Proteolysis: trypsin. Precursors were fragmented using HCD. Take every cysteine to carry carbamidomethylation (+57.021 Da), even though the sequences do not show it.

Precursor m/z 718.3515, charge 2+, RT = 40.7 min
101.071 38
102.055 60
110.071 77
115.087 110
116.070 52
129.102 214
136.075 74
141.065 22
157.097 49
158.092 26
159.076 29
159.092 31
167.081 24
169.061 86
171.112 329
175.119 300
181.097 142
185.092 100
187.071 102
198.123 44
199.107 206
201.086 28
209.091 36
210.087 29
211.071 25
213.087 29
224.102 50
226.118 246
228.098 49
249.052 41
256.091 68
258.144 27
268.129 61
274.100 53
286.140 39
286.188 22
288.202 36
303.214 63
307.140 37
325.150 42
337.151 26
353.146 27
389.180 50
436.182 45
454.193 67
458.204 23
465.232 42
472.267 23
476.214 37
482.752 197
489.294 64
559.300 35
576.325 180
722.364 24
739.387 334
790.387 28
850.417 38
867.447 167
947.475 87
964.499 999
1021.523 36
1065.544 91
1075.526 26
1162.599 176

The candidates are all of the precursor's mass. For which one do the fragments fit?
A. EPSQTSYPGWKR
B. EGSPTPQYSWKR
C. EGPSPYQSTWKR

EGSPTPQYSWKR, candidate B. b and y ions that find a matching peak: 3 for A, 12 for B and 5 for C.

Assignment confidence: 99%
Identified fragments: 964.499 -> y7, 739.387 -> y5, 171.112 -> internal PT-CO, 175.119 -> y1, 226.118 -> internal PQ, 199.107 -> internal PT, 482.752 -> y7^2, 576.325 -> y4, 1162.599 -> y9, 867.447 -> y6, 181.097 -> internal PT-H2O, 187.071 -> b2, 185.092 -> internal SP, 1065.544 -> y8, 947.475 -> y7-NH3, 169.061 -> b2-H2O, 136.075 -> immonium Y, 256.091 -> b3-H2O, 454.193 -> b5-H2O, 489.294 -> y3, 303.214 -> y2, 268.129 -> internal SPT-H2O, 102.055 -> a1, 274.100 -> b3, 389.180 -> internal PQY, 157.097 -> internal SP-CO, 198.123 -> internal PQ-CO, 286.140 -> internal SPT, 850.417 -> y6-NH3, 101.071 -> immonium Q, 476.214 -> internal PQYS, 559.300 -> y4-NH3, 159.092 -> immonium W, 159.076 -> a2, 790.387 -> internal PQYSWK, 353.146 -> b4-H2O, 158.092 -> y1-NH3, 722.364 -> y5-NH3, 167.081 -> internal SP-H2O, 472.267 -> y3-NH3, 286.188 -> y2-NH3